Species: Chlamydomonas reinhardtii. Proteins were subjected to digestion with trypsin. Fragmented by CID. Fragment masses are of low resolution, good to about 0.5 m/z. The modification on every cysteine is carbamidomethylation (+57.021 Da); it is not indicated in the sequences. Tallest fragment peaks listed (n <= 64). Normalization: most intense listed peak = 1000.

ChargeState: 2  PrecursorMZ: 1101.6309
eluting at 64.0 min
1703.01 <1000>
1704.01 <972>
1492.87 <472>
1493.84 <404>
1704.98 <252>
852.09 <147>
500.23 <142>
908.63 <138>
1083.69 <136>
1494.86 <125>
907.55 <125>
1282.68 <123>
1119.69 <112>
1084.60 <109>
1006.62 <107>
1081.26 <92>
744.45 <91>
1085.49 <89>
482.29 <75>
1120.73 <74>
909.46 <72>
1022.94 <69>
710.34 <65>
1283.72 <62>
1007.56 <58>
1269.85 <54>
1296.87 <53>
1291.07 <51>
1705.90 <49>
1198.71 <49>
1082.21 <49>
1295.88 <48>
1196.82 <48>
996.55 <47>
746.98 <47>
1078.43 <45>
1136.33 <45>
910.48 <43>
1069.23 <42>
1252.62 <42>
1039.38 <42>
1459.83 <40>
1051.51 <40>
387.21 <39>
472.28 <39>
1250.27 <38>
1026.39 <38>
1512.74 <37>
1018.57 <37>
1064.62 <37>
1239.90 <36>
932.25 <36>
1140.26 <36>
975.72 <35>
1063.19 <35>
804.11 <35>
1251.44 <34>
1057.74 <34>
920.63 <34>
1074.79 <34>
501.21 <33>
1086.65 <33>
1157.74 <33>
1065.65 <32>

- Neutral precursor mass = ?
  Using (m/z − 1.00728) × 2, the mass is 2201.247 Da.

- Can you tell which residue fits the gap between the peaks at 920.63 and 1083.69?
  Gap: 163.06 | Match: tyrosine (Y) | Residue mass: 163.06

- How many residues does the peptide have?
  It contains 20 residues.

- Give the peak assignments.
  y7 = 744.45; y8 +Y = 907.55; y9 +V = 1006.62; y10 +I = 1119.69; y11 +Y = 1282.68; y13 +PL = 1492.87; y13^2 = 746.98; y15 +PL = 1703.01; y15^2 = 852.09; y16^2 +L = 908.63; b4 = 387.21; b5 +L = 500.23; b7 +PL = 710.34; b9 +PL = 920.63; b10 +Y = 1083.69; b11 +I = 1196.82; b12 +V = 1295.88; b5-H2O = 482.29; a5 = 472.28; b5 iso1 = 501.21; y9 iso1 = 1007.56; b10 iso1 = 1084.60; y10 iso1 = 1120.73; y11 iso1 = 1283.72; y13 iso1 = 1493.84; y15 iso1 = 1704.01

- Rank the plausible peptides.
  SADLLPLPLYIVYSQLAAVR - very high

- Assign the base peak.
  The peak at m/z 1703.01 is assigned to y15, which represents the last 15 residues (PLPLYIVYSQLAAVR), charge 1+.

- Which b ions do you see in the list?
  b4, b5, b7, b9, b10, b11 and b12.

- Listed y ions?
  y7, y8, y9, y10, y11, y13, y15 and y16.

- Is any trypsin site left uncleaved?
  No, none.